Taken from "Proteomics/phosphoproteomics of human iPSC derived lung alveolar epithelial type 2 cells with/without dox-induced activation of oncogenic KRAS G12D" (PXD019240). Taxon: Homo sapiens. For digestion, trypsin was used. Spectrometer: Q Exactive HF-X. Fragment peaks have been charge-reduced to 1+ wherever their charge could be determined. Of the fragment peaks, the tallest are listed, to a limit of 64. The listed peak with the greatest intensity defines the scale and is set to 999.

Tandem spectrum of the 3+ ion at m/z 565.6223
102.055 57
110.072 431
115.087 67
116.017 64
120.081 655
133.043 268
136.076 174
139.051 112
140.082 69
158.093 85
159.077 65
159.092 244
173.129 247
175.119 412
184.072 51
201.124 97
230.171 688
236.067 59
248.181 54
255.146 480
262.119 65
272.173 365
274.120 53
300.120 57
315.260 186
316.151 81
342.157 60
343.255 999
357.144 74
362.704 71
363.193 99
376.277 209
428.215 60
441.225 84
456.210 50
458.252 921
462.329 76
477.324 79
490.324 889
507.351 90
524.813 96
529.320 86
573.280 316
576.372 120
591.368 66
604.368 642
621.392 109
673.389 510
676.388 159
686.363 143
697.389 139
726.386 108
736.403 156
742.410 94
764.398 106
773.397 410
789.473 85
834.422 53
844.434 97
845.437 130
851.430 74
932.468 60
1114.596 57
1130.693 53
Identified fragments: y1 +R (175.119); y2 +P (272.173); y3 +W (458.252); y4 +D (573.280); y5 +L (686.363); y6 +S (773.397); y7 +A (844.434); b1 +[+229.1629]-L (343.255); b2 +F (490.324); b3 +N (604.368); b4 +C[+57.0215] (764.398); b5 +S (851.430); y1-NH3 (158.093); y2-NH3 (255.146); y3-NH3 (441.225); a1 (315.260); a2 (462.329); a3 (576.372); a4 (736.403); internal SA (159.077); internal SL-CO (173.129); internal SL (201.124); internal FN (262.119); internal SLD (316.151); immonium F (120.081); immonium C(cam) (133.043); immonium W (159.092); tag ion (230.171)
Best candidate: [+229.1629]-LFNC[+57.0215]SASLDWPR - 0.99
Chemical formula: C73[13C]4H116N19[15N]O21S; Calculated mass: 1693.8449 Da; Mass error: +0.1 ppm; Bonds covered: 11 of 11; Protein match: Ribosomal biogenesis protein LAS1L (LAS1L, Q9Y4W2)